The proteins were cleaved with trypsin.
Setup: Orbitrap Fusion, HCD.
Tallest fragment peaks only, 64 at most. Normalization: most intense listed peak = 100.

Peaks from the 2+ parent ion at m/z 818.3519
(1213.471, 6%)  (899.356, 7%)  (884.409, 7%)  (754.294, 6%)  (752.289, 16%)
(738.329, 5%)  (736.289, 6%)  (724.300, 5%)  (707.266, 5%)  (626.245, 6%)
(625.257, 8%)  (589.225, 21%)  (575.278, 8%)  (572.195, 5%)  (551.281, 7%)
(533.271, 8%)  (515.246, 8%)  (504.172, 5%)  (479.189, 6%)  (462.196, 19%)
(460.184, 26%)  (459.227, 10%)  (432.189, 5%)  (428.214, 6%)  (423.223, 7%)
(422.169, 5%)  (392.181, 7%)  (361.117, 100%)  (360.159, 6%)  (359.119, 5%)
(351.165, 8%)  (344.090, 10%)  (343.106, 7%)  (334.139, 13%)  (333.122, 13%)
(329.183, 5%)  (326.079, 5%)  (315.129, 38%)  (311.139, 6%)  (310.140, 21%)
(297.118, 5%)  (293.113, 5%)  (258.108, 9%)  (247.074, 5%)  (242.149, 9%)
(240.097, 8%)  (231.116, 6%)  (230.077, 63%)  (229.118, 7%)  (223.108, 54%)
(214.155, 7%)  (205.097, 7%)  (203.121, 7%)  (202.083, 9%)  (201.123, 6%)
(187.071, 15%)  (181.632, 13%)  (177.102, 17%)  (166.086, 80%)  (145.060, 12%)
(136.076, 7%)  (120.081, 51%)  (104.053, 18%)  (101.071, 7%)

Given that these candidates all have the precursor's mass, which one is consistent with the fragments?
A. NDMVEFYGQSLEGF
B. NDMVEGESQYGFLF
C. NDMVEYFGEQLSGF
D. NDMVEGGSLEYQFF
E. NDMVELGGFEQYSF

C - NDMVEYFGEQLSGF.

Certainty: confident
Peak labels:
immonium Q 101.071
immonium M 104.053
immonium F 120.081
immonium Y 136.076
internal-SG 145.060
y1 166.086
internal-GE 187.071
internal-LS 201.123
a2 202.083
internal-MV-CO 203.121
y2-H2O 205.097
internal-QL-CO 214.155
y2 223.108
internal-VE 229.118
b2 230.077
internal-MV 231.116
internal-EQ-H2O 240.097
internal-QL 242.149
internal-DM 247.074
internal-EQ 258.108
internal-EY 293.113
internal-GEQ-H2O 297.118
y3 310.140
internal-YF 311.139
internal-GEQ 315.129
internal-QLS 329.183
a3 333.122
internal-FGE 334.139
b3-H2O 343.106
b3-NH3 344.090
internal-MVE 360.159
b3 361.117
internal-VEY 392.181
y4 423.223
internal-GEQL 428.214
a4 432.189
b4 460.184
internal-FGEQ 462.196
y5-H2O 533.271
y5 551.281
b5-NH3 572.195
b5 589.225
a6 724.300
b6 752.289
y8 884.409
b7 899.356
b10 1213.471